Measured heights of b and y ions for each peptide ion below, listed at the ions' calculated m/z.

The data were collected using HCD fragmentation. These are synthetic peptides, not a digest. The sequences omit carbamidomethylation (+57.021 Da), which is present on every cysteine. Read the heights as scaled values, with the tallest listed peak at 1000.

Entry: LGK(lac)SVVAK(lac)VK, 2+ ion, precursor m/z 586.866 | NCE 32
147.11  309 "y1"
171.11  187 "b2"
246.18  178 "y2"
308.71  10 "y5²⁺"
371.23  750 "b3"
446.30  184 "y3"
501.81  166 "y8²⁺"
517.33  354 "y4"
530.32  53 "y9²⁺"
557.33  159 "b5"
616.40  577 "y5"
656.40  15 "b6"
715.47  387 "y6"
802.50  1000 "y7"
1002.62  67 "y8"
1059.64  287 "y9"

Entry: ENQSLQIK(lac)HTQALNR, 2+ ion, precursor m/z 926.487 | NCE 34
175.12  343 "y1"
244.09  132 "b2"
289.16  134 "y2"
372.15  89 "b3"
402.25  126 "y3"
459.18  104 "b4"
473.28  172 "y4"
601.34  121 "y5"
700.33  121 "b6"
702.39  547 "y6"
813.41  67 "b7"
839.45  728 "y7"
1039.56  1000 "y8"
1152.65  566 "y9"
1280.71  739 "y10"
1393.79  199 "y11"
1480.82  283 "y12"

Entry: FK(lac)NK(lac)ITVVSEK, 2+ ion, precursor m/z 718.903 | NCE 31
147.11  450 "y1"
276.16  307 "y2"
348.19  723 "b2"
363.19  757 "y3"
388.23  29 "y7²⁺"
438.74  78 "b6²⁺"
462.23  83 "b3"
462.26  273 "y4"
488.28  90 "b7²⁺"
545.31  44 "y9²⁺"
561.32  311 "y5"
581.33  29 "b9²⁺"
645.37  101 "y10²⁺"
662.37  1000 "y6"
775.46  551 "y7"
876.48  13 "b6"
975.55  105 "b7"
975.57  105 "y8"
1089.61  948 "y9"